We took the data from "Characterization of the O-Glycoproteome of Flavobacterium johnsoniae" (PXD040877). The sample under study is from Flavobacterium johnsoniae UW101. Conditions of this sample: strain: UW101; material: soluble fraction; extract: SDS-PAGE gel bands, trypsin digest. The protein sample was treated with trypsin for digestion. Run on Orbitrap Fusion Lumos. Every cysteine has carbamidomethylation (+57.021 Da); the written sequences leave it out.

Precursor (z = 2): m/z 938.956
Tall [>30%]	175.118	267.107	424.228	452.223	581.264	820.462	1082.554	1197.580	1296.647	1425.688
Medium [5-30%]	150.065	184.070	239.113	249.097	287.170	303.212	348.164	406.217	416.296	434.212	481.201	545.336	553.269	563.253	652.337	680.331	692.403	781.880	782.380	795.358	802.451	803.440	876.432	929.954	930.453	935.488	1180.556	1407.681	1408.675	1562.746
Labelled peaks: 175.12 [y1] | 184.07 [b3-18] | 239.11 [int. HE-28] | 249.10 [int. HE-18] | 267.11 [int. HE] | 303.21 [y2] | 416.30 [y3] | 424.23 [a5] | 434.21 [b5-18] | 452.22 [b5] | 481.20 [int. HEVD] | 545.34 [y4] | 553.27 [a6] | 563.25 [b6-18] | 581.26 [b6] | 652.34 [a7] | 680.33 [b7] | 692.40 [y5] | 781.88 [y12^2] | 782.38 [y12^2 isotope] | 795.36 [b8] | 802.45 [y6-18] | 803.44 [y6-17] | 820.46 [y6] | 929.95 [precursor-18^2] | 930.45 [precursor-18^2 isotope] | 935.49 [y7] | 1082.55 [y8] | 1180.56 [y9-17] | 1197.58 [y9] | 1296.65 [y10] | 1407.68 [y11-18] | 1408.68 [y11-17] | 1425.69 [y11] | 1562.75 [y12]
Potential peptides:
* GSGLHEVDFDQFEIKR (confidence 0.99)
Calculated monoisotopic mass: 1875.9115 Da | Bonds covered: 12 of 15 | Protein match: Transcriptional regulator, AraC family (Fjoh_1732, A5FJ56) | Location: 53-68 | Organism: Flavobacterium johnsoniae | Residues whose order the peaks leave open: G1-L4